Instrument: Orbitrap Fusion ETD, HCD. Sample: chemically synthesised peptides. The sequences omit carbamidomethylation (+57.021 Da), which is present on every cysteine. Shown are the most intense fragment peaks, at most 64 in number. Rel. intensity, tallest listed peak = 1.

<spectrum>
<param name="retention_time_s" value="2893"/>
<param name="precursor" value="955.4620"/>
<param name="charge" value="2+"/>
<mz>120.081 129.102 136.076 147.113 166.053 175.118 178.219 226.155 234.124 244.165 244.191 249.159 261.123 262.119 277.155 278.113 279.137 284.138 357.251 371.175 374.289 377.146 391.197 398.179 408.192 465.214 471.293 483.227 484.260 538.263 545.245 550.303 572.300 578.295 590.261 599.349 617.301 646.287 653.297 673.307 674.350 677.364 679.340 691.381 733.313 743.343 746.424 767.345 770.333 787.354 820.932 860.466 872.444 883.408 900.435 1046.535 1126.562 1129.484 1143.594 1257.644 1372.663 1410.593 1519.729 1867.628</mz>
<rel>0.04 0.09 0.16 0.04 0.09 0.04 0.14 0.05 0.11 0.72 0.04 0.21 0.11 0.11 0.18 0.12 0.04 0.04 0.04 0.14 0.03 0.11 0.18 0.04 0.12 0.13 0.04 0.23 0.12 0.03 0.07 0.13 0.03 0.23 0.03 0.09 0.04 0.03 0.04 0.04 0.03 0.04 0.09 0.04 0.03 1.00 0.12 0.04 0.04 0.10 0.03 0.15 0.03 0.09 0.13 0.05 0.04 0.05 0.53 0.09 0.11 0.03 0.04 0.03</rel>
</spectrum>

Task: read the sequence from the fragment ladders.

The precursor at m/z 955.4620 with charge 2+ has a neutral mass of 1908.909 Da.

The y-ion series, read from the C-terminus, with a start of 19.018 (water plus a proton):
y1 147.113: +128.095 = K
y2 244.165: +97.052 = P
y3 357.251: +113.086 = L/I
y4 471.293: +114.042 = N
y5 599.349: +128.056 = Q
y6 746.424: +147.075 = F
y7 860.466: +114.042 = N
y8 1046.535: +186.069 = W
y9 1143.594: +97.059 = P
y10 1257.644: +114.050 = N
y11 1372.663: +115.019 = D
y12 1519.729: +147.066 = F
Subtracting the last y ion from MH+: 390.19 = a gap that this step does not resolve

The b series is read from the N-terminus and starts from a proton (1.007):
b2 277.155: +276.148 = a gap that fits L/I + Y (order open)
b3 391.197: +114.042 = N
b4 538.263: +147.066 = F
b5 653.297: +115.034 = D
b6 767.345: +114.048 = N

Sequence with mass gaps: [276.148 Da]NFDNPWNFQNLPK. L is written for L/I.

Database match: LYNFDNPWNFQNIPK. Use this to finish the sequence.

The gap of 276.148 is LY, calculated 276.147.
Peptide mass: 1908.916 Da (calculated).

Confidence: secure
Matched peaks:
| m/z | ion |
|---|---|
| 120.081 | imm(F) |
| 129.102 | y1-H2O |
| 136.076 | imm(Y) |
| 147.113 | y1 |
| 226.155 | y2-H2O |
| 234.124 | internal NF-CO |
| 244.165 | y2 |
| 249.159 | a2 |
| 262.119 | internal NF |
| 277.155 | b2 |
| 278.113 | internal YN |
| 284.138 | internal PW |
| 357.251 | y3 |
| 377.146 | internal NFD |
| 391.197 | b3 |
| 398.179 | internal NPW |
| 471.293 | y4 |
| 538.263 | b4 |
| 545.245 | internal PWNF |
| 572.300 | y9^2 |
| 599.349 | y5 |
| 653.297 | b5 |
| 673.307 | internal PWNFQ |
| 746.424 | y6 |
| 767.345 | b6 |
| 787.354 | internal PWNFQN |
| 860.466 | y7 |
| 1046.535 | y8 |
| 1126.562 | y9-NH3 |
| 1143.594 | y9 |
| 1257.644 | y10 |
| 1372.663 | y11 |
| 1519.729 | y12 |